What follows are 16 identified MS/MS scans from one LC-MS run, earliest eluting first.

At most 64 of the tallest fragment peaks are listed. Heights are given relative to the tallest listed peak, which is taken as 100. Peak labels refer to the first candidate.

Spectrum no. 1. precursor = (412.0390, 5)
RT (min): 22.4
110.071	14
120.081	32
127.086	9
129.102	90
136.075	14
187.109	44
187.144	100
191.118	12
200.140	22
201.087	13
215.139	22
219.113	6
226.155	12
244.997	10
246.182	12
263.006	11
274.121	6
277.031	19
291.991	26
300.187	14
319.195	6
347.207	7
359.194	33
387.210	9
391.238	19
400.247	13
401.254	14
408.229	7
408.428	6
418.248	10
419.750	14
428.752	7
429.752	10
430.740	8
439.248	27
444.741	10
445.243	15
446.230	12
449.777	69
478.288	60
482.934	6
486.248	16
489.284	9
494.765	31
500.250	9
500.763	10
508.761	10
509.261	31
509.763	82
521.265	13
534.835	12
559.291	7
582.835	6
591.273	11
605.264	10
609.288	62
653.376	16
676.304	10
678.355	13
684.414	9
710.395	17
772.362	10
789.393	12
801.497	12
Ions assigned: y8^2 = 449.777 | y9^2 = 478.288 | F immonium = 120.081 | b10^2 = 494.765 | b2 = 200.140 | b10-NH3^2 = 486.248 | internal-PAERAK = 653.376 | y8^3 = 300.187 | y7^2 = 401.254 | y7 = 801.497 | y10^2 = 534.835 | y2 = 246.182 | b4 = 418.248 | b5 = 489.284 | b9^2 = 430.740 | b3 = 347.207 | y9^3 = 319.195
Candidate peptides:
1. AKFAAKGEGQLGPAERAKKV (0.99)
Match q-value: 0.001
Observed mass: 2055.159 Da

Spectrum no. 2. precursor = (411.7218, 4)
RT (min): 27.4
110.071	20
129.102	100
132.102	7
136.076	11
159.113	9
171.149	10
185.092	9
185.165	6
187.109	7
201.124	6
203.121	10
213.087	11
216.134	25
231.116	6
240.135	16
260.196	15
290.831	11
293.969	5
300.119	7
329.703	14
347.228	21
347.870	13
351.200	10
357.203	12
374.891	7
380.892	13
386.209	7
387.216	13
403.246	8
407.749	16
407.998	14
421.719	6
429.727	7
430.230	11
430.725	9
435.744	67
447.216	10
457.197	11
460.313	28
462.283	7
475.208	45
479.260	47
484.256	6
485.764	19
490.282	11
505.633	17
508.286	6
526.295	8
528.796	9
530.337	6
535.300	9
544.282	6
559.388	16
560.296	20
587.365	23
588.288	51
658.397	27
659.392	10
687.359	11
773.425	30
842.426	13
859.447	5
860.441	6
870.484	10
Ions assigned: y9^2 = 435.744 | b5 = 588.288 | y10^2 = 479.260 | b4 = 475.208 | y8 = 773.425 | y7 = 658.397 | y6 = 587.365 | a5 = 560.296 | y7^2 = 329.703 | y8^2 = 387.216 | b4-H2O = 457.197 | b6 = 687.359 | y9^3 = 290.831 | y9 = 870.484 | a4 = 447.216 | y11^2 = 528.796 | internal-SPD = 300.119 | y5 = 530.337
Candidate peptides:
1. RNCTIVSPDAGGAKRV (0.99)
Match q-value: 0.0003
Observed mass: 1642.858 Da

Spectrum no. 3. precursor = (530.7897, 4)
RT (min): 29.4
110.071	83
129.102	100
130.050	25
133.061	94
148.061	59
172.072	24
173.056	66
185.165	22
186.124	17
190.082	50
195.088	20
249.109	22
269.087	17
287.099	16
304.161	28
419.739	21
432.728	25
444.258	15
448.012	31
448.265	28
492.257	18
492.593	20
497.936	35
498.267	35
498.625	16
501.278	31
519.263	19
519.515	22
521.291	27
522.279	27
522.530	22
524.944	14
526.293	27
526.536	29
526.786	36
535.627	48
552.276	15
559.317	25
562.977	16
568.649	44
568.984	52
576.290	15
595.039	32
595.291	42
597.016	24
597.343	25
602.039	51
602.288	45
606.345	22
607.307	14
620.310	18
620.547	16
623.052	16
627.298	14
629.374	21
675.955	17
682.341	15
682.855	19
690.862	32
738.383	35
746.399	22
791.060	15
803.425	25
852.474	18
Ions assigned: y1 = 133.061 | H immonium = 110.071 | y2-NH3 = 173.056 | b16^3+i = 568.984 | y2 = 190.082 | b15^3 = 535.627 | b16^3 = 568.649 | precursor-NH3^4+i = 526.786 | b14^3+i = 498.267 | b14^3 = 497.936 | precursor-NH3^4 = 526.536 | b5^2 = 304.161 | precursor-H2O^4 = 526.293 | b8^2 = 432.728 | y2-H2O = 172.072 | b17^3 = 606.345 | b14^2 = 746.399 | b2 = 195.088 | b16^2 = 852.474 | y3-NH3 = 287.099 | b13^2 = 682.341 | b5 = 607.307
Candidate peptides:
1. HGKFHGTVKAENGKLVINGN (0.99)
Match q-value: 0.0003
Observed mass: 2119.130 Da

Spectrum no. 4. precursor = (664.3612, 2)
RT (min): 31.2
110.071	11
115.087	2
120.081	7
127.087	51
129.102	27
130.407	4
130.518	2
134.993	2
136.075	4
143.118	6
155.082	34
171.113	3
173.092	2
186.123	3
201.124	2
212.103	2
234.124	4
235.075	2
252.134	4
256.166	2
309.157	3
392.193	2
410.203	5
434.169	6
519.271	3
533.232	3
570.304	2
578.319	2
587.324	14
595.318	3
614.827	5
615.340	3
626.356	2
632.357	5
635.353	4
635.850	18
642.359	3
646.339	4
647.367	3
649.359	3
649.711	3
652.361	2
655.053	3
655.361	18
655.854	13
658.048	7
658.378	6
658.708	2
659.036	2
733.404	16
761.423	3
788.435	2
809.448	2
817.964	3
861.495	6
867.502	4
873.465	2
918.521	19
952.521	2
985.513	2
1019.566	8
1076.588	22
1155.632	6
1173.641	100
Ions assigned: y12 = 1173.641 | a2 = 127.087 | b2 = 155.082 | y11 = 1076.588 | y9 = 918.521 | y13^2 = 635.850 | precursor-H2O^2 = 655.361 | y7 = 733.404 | y12^2 = 587.324 | precursor-NH3^2 = 655.854 | y10 = 1019.566 | y8 = 861.495 | y12-H2O = 1155.632 | y6 = 632.357 | b5 = 410.203 | b3-H2O = 234.124 | b3 = 252.134 | b7 = 595.318 | b4 = 309.157 | y5 = 519.271 | internal-GK = 186.123 | y2-H2O = 171.113 | b12^2 = 570.304 | b5-H2O = 392.193 | y12-H2O^2 = 578.319 | b9 = 809.448
Candidate peptides:
1. GPPGTGKTLCARAV (0.99)
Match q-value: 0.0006
Observed mass: 1326.708 Da

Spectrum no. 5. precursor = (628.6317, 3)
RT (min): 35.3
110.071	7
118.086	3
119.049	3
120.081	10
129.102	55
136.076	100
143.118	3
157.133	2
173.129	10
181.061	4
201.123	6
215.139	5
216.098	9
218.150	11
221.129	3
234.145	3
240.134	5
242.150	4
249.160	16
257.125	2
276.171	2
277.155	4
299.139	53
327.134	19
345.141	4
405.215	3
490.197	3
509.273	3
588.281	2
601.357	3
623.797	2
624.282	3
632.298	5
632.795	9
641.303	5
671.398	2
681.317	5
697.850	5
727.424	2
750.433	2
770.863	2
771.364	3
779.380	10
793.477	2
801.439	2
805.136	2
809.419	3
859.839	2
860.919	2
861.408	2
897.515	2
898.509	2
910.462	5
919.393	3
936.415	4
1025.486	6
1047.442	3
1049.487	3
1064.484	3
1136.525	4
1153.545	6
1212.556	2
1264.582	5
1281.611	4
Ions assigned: Y immonium = 136.076 | a2 = 299.139 | b2 = 327.134 | internal-YI-CO = 249.160 | y2 = 218.150 | y13^2 = 779.380 | y11-NH3^2 = 632.795 | y2-NH3 = 201.123 | y10 = 1153.545 | y9 = 1025.486 | y12^2 = 697.850 | y6 = 681.317 | y8 = 910.462 | y11-NH3 = 1264.582 | y11-H2O^2 = 632.298 | y11^2 = 641.303 | internal-YI = 277.155 | y10-NH3 = 1136.525 | y11 = 1281.611 | internal-IQ = 242.150 | internal-QDT = 345.141 | y4 = 509.273 | b3 = 490.197 | y7^2 = 405.215 | y7 = 809.419 | y13-NH3^2+i = 771.364 | y13-NH3^2 = 770.863 | y14^2 = 860.919 | internal-QQ = 257.125
Candidate peptides:
1. YYYIQQDTKGDYQKA (0.99)
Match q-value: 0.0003
Observed mass: 1882.873 Da

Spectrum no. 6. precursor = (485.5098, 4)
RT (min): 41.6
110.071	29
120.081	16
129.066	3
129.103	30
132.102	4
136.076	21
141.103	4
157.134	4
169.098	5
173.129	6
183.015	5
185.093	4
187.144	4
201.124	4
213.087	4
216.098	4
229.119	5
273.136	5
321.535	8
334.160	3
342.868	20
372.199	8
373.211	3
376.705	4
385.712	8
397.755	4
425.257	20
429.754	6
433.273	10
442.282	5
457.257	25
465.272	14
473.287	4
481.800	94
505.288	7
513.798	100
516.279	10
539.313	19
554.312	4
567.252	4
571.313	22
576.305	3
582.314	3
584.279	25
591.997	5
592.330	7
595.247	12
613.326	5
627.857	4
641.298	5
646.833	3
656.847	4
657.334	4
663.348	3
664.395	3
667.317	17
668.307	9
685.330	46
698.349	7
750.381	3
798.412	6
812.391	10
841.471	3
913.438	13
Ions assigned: y9^2 = 513.798 | y9-CH4SO^2 = 481.800 | b6 = 685.330 | b5 = 584.279 | y10^2 = 571.313 | y9^3 = 342.868 | y10-CH4SO^2 = 539.313 | b6-H2O = 667.317 | y8^2 = 465.272 | b8 = 913.438 | y8-CH4SO^2 = 433.273 | b6-NH3 = 668.307 | b3 = 372.199 | y9-NH3^2 = 505.288 | b7 = 798.412 | y7^2 = 429.754 | internal-PA = 169.098 | internal-LD = 229.119 | y16^3 = 613.326 | y4 = 442.282 | internal-PA-CO = 141.103 | y11^2 = 627.857 | a6 = 657.334 | internal-PD-CO = 185.093 | b5-NH3 = 567.252 | y7-CH4SO^2 = 397.755 | y1 = 132.102 | internal-PD = 213.087 | internal-LD-CO = 201.124 | b2 = 216.098 | y6^2 = 373.211 | y7-NH3 = 841.471 | b6-H2O^2 = 334.160
Candidate peptides:
1. TNRPDTLDPALM[Oxidation]RPGRL (0.99)
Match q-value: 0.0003
Observed mass: 1938.010 Da

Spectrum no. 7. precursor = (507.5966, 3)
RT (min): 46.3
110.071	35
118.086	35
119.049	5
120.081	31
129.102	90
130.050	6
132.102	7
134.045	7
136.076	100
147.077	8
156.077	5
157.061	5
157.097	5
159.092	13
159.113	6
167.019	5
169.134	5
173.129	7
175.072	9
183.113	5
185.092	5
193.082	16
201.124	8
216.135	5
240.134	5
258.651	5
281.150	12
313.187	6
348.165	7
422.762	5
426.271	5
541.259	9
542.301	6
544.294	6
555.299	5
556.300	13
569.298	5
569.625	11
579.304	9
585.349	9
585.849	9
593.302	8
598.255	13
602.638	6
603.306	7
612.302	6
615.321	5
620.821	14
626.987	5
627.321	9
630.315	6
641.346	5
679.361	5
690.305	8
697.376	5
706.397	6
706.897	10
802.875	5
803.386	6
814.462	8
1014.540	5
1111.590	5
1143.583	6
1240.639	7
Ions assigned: Y immonium = 136.076 | y1 = 118.086 | b12^2 = 620.821 | b11^2 = 556.300 | W immonium = 159.092 | y2 = 281.150 | b12 = 1240.639 | b3 = 313.187 | b12-NH3^2 = 612.302 | b3^2 = 157.097 | b11 = 1111.590 | b2 = 185.092 | b4 = 426.271
Candidate peptides:
1. PSKIKWGDAGAEYV (0.90)
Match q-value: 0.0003
Observed mass: 1519.768 Da

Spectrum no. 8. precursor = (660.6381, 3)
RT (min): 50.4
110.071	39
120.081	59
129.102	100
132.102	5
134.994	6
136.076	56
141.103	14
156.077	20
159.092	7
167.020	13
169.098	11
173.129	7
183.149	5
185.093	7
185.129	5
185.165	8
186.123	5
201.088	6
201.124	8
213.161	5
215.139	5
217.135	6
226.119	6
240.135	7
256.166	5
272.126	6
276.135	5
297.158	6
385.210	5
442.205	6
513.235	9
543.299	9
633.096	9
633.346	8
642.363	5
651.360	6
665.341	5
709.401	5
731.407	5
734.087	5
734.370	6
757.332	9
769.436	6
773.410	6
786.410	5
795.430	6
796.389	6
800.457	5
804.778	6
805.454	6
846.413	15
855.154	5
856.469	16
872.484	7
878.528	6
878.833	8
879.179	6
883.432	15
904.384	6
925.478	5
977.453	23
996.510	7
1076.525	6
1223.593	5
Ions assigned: F immonium = 120.081 | Y immonium = 136.076 | H immonium = 110.071 | y8 = 977.453 | y7 = 846.413 | a2 = 141.103 | b2 = 169.098 | b6 = 513.235 | y9 = 1076.525 | b9 = 904.384 | y10 = 1223.593
Candidate peptides:
1. APSADAPM[Oxidation]FVMGVNHEKY (0.90)
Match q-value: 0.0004
Observed mass: 1978.892 Da

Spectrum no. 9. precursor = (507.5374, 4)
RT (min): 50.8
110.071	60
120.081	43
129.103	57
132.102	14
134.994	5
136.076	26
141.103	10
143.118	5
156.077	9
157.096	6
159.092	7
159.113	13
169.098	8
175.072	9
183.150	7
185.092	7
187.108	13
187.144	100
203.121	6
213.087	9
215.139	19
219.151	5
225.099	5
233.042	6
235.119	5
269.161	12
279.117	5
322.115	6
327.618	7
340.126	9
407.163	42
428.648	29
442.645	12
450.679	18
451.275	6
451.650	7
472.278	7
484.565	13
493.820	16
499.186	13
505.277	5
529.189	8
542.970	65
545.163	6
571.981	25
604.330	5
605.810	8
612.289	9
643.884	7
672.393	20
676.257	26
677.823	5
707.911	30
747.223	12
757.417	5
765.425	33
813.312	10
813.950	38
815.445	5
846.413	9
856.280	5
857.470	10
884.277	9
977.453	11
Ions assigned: a2 = 187.144 | y16^3 = 542.970 | y16^2 = 813.950 | y15^2 = 765.425 | y14^2 = 707.911 | y17^3 = 571.981 | y13^2 = 672.393 | b2 = 215.139 | y1 = 132.102 | y17^2 = 857.470 | y14^3 = 472.278 | y12^2 = 643.884 | y7-H2O = 757.417
Candidate peptides:
1. TIVSPDAGGAKRVTSIADRL (0.90)
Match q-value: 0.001
Observed mass: 2026.120 Da

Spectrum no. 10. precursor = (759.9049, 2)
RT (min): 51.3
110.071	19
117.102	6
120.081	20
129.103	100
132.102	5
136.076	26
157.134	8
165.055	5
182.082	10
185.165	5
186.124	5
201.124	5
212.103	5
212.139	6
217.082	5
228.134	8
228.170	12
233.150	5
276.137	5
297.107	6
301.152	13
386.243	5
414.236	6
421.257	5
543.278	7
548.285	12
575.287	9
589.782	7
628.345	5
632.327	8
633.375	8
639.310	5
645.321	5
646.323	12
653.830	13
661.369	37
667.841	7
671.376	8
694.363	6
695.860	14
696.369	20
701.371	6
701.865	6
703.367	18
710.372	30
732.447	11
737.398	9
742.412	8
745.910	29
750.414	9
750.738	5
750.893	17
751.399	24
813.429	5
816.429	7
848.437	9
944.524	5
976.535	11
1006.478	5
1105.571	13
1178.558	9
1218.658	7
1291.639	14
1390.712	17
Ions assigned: precursor-H2O^2+i = 751.399 | precursor-H2O^2 = 750.893 | b5 = 575.287 | y7 = 816.429 | b12^2 = 694.363 | b2-CH4SO = 212.139 | y6-H2O = 701.371 | y2 = 233.150 | y1 = 132.102 | y8 = 944.524 | b2 = 276.137
Candidate peptides:
1. M[Oxidation]KDAIKPNLMQTL (0.90)
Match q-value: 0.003
Observed mass: 1517.795 Da

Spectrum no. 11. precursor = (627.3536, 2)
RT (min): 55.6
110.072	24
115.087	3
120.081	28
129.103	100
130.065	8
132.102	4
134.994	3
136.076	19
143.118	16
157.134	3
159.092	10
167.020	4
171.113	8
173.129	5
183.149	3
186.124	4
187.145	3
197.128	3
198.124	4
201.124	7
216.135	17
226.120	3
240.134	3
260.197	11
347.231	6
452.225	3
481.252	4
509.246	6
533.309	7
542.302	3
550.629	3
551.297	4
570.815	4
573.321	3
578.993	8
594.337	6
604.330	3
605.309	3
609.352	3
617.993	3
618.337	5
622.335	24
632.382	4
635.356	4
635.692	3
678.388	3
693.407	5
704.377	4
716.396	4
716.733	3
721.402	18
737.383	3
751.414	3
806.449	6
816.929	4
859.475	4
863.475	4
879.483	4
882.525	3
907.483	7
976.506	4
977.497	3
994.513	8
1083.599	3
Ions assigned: H immonium = 110.072 | b6 = 622.335 | b7 = 721.402 | a2 = 143.118 | y2 = 260.197 | W immonium = 159.092 | b2 = 171.113 | b9 = 994.513 | b8 = 907.483 | y4 = 533.309 | b5 = 509.246 | a6 = 594.337 | y3 = 347.231 | a7 = 693.407 | b9-H2O = 976.506 | b7-NH3 = 704.377 | a5 = 481.252 | y5 = 632.382 | a8 = 879.483 | y1 = 132.102 | b3-H2O = 240.134 | y9^2 = 542.302 | b9-NH3 = 977.497 | y7 = 882.525 | b6-NH3 = 605.309 | y9 = 1083.599 | internal-LSNH = 452.225
Candidate peptides:
1. GLSNHLVWSKL (0.99)
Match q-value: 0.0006
Observed mass: 1252.693 Da

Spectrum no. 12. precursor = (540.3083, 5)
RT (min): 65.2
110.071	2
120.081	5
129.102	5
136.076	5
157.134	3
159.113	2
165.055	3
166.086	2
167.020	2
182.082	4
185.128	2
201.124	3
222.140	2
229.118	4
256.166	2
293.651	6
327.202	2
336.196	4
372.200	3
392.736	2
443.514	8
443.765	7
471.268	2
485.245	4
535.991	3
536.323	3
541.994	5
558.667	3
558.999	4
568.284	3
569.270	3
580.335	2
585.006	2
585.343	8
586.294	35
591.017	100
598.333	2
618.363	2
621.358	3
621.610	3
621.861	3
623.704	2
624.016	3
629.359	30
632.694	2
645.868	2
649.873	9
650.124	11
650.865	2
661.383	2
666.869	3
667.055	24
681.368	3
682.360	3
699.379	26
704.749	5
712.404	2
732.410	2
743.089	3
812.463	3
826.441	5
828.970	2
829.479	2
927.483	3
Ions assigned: y15^3 = 591.017 | b5 = 586.294 | y16^3 = 629.359 | b6 = 699.379 | y17^3 = 667.055 | b5^2 = 293.651 | y18^3 = 704.749 | F immonium = 120.081 | internal-DI = 229.118 | y14^3+i = 558.999 | internal-NRVD = 485.245 | b3 = 372.200 | internal-DI-CO = 201.124 | y19^3 = 743.089 | b8 = 927.483 | b6-H2O = 681.368 | b5-H2O = 568.284 | b5-NH3 = 569.270 | y14^3 = 558.667 | b7 = 812.463 | internal-AL-CO = 157.134 | internal-AL = 185.128 | y1 = 166.086 | b12^2 = 661.383 | b4 = 471.268
Candidate peptides:
1. TNRVDILDPALLRSGRLDRKIEF (0.90)
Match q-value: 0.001
Observed mass: 2696.505 Da

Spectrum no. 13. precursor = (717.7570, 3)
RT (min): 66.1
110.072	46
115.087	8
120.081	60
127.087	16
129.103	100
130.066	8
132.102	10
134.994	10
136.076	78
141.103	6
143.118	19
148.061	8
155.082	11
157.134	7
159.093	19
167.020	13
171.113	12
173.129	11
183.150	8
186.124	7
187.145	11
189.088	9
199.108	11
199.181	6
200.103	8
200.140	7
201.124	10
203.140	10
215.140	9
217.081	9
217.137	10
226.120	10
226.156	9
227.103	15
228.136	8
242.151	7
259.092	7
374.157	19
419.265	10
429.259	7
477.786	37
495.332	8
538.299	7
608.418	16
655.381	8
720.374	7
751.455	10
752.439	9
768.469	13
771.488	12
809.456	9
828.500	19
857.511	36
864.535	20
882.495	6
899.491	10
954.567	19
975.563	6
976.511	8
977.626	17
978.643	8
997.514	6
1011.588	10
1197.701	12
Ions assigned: Y immonium = 136.076 | y10^2 = 477.786 | y9 = 857.511 | b9 = 864.535 | y10 = 954.567 | a2 = 143.118 | b10 = 977.626 | internal-PKGVLL = 608.418 | b2 = 171.113 | b12 = 1197.701 | y2 = 203.140 | b8 = 751.455 | y11 = 1011.588 | internal-PKGVL = 495.332 | internal-PPGTGK = 538.299 | b3 = 242.151 | y9^2 = 429.259
Candidate peptides:
1. GIAQPKGVLLYGPPGTGKTLLA (0.90)
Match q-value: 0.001
Observed mass: 2150.249 Da

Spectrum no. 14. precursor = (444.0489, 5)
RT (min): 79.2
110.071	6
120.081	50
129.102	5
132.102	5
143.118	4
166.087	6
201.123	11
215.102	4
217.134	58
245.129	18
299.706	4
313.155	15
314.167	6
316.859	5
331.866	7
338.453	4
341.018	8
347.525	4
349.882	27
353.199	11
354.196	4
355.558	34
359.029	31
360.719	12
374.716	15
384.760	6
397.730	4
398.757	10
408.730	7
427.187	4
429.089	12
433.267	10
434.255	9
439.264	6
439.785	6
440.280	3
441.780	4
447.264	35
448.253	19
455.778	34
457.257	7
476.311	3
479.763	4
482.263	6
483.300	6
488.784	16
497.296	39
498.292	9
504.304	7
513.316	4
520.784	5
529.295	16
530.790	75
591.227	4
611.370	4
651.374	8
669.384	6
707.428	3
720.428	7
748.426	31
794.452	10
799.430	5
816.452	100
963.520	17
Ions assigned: y6 = 816.452 | y8^2 = 530.790 | internal-PF-CO = 217.134 | F immonium = 120.081 | b8-NH3^2 = 447.264 | b8^2 = 455.778 | internal-PFPRLH = 748.426 | internal-PF = 245.129 | y7 = 963.520 | b9^2 = 529.295 | y2 = 313.155 | a2 = 201.123 | b9^3 = 353.199 | b7^2 = 398.757 | internal-PRLHF = 651.374 | y6^2 = 408.730 | internal-PRLH = 504.304 | y1 = 166.087 | y7^2 = 482.263 | H immonium = 110.071 | y6-NH3 = 799.430 | b9-NH3^2 = 520.784 | b4 = 513.316 | y8^3 = 354.196 | internal-PFPRL = 611.370
Candidate peptides:
1. DLRKLAVNM[Oxidation]VPFPRLHFF (0.99)
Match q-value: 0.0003
Observed mass: 2215.208 Da

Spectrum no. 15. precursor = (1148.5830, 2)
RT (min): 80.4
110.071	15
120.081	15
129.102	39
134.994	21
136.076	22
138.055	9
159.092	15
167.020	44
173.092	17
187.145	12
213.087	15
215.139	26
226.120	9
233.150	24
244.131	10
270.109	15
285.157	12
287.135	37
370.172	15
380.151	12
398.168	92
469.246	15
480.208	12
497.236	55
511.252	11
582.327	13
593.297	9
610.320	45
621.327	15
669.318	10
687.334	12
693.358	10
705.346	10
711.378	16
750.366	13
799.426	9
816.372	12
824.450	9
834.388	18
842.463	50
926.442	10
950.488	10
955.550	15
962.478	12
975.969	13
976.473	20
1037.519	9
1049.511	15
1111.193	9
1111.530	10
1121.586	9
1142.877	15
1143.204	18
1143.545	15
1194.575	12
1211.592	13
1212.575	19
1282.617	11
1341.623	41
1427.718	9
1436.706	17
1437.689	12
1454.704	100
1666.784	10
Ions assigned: b14 = 1454.704 | internal-PDGQ = 398.168 | internal-PDGQV = 497.236 | y8 = 842.463 | internal-PDGQVI = 610.320 | b13 = 1341.623 | y2-H2O = 215.139 | y2 = 233.150 | Y immonium = 136.076 | b19^2+i = 976.473 | b12 = 1212.575 | b9 = 834.388 | b14-H2O = 1436.706 | b2 = 173.092 | b11 = 1049.511 | y9 = 955.550 | internal-PDG = 270.109 | b19^2 = 975.969 | b14-NH3 = 1437.689 | internal-GQV = 285.157 | b8-H2O = 687.334 | b9-H2O = 816.372 | b12-H2O = 1194.575 | b10 = 962.478 | b3 = 244.131 | b18^2 = 926.442 | b8 = 705.346 | b16 = 1666.784 | y8-H2O = 824.450 | b3-H2O = 226.120
Candidate peptides:
1. TAASSSSLEKSYELPDGQVITI (0.99)
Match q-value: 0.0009
Observed mass: 2295.151 Da

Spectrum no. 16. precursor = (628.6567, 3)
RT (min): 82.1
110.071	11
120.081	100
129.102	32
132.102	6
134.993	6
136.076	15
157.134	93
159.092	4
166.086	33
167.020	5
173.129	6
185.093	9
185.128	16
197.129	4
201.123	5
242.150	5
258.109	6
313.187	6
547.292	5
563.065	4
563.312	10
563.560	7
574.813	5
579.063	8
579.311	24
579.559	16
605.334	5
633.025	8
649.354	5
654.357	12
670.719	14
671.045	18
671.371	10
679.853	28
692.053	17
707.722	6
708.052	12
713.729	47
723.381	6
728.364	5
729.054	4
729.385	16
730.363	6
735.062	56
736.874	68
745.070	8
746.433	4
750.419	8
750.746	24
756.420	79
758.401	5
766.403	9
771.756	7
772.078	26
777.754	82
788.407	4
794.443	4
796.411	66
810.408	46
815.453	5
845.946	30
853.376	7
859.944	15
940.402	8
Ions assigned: F immonium = 120.081 | b13^2 = 736.874 | b14^2 = 810.408 | y1 = 166.086 | b12^2 = 679.853 | b15^2 = 859.944 | b7 = 730.363 | b13-NH3^2 = 728.364
Candidate peptides:
1. RSGPFGQIFRPDNFVF (0.90)
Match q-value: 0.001
Observed mass: 1882.948 Da

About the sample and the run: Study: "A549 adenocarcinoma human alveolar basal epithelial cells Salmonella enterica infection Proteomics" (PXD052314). Species listed for the study: Escherichia coli and Homo sapiens. A549 cells infected with Salmonella enterica; MAPP proteasome-peptide isolation, proteasome pull-down and whole-cell extract; trypsin digestion for shotgun; label-free LC-MS/MS on Orbitrap Exploris 480. Experimental condition: strain: A549; material: cells. Data were acquired on peptides that had not been treated with a protease. Spectra from Orbitrap Exploris 480, fragmentation method HCD.